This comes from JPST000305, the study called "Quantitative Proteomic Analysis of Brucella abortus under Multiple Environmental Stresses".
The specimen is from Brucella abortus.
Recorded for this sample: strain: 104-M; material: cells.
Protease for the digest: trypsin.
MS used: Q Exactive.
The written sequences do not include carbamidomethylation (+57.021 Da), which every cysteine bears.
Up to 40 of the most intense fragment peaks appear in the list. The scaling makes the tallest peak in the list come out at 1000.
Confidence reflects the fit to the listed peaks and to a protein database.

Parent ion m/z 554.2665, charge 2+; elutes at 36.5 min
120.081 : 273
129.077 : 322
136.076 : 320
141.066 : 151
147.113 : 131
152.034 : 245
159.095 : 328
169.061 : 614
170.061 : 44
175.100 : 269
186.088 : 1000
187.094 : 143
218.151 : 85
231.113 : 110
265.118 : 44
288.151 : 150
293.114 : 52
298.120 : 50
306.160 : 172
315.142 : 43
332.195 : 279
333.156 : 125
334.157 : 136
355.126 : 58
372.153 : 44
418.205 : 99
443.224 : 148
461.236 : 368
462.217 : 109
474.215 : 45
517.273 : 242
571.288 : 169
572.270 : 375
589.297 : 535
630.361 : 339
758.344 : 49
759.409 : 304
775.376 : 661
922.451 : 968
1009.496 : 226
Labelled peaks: 186.088 b2 | 922.451 y7 | 775.376 y6 | 169.061 b2-NH3 | 589.297 y5 | 572.270 y5-NH3 | 461.236 y4 | 332.195 y3 | 120.081 imm. F | 306.160 FW-CO internal | 571.288 y5-H2O | 443.224 y4-H2O | 334.157 FW internal | 147.113 y1 | 333.156 b3 | 462.217 QFW internal | 218.151 y2 | 758.344 y6-NH3 | 372.153 QEN internal
ID: GQFWQENAK (0.99)
PTMs: none; Chemical formula: C50H70N14O15; Calculated monoisotopic mass: 1106.5145 Da; Explained intensity: 64%; Bonds covered: 7 of 8; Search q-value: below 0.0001; Taxon: Brucella abortus; Order not fixed by the main ion series: G1-Q2
Likely interfering peptide: VSYEIVQDR/2 at m/z 554.79, with 418.205 y3 | 517.273 y4 | 630.361 y5 | 1009.496 y8